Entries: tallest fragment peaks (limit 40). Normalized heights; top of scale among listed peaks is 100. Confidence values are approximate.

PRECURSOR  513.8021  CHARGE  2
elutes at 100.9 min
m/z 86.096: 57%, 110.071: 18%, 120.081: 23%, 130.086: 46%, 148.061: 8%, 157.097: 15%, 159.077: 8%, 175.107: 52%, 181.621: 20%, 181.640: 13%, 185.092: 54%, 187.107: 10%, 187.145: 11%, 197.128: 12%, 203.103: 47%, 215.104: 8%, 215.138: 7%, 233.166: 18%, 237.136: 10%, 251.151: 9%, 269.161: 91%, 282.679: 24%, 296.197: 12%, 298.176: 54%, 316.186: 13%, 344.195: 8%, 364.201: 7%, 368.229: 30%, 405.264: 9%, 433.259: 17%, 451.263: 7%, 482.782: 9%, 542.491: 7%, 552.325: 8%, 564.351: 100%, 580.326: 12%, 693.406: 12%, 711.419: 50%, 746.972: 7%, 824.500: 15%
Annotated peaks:
  269.161 y2 +HL
  368.229 y3 +V
  564.351 y5 +PV
  282.679 y5++
  711.419 y6 +F
  824.500 y7 +L
  203.103 b2 +TT
  316.186 b3 +L
  251.151 y2-H2O
  185.092 b2-H2O
  298.176 b3-H2O
  175.107 a2
  187.145 int. TL-CO
  197.128 int. PV
  215.138 int. TL
  237.136 int. VH
  296.197 int. PVV
  344.195 int. FPV
  433.259 int. PVVH
  86.096 immonium L/I
  110.071 immonium H
  120.081 immonium F
Possible sequences: {"TTLFPVVHL": "almost certain, 99%"}
Chemical formula: C50H79N11O12
Calculated mass: 1025.5910 Da
Mass error: -1.3 ppm
Explained intensity: 76%
Cleavages seen: 5 of 8
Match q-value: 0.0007
Observed mass: 1025.590 Da

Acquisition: The analysed material came from Arabidopsis thaliana. The sample: genotype: DCS2 overexpression (YFP tag); treatment: immunoprecipitation bait DCS2 (YFP tag). The protein sample was treated with trypsin for digestion. Instrument: Orbitrap Fusion; fragmentation: HCD.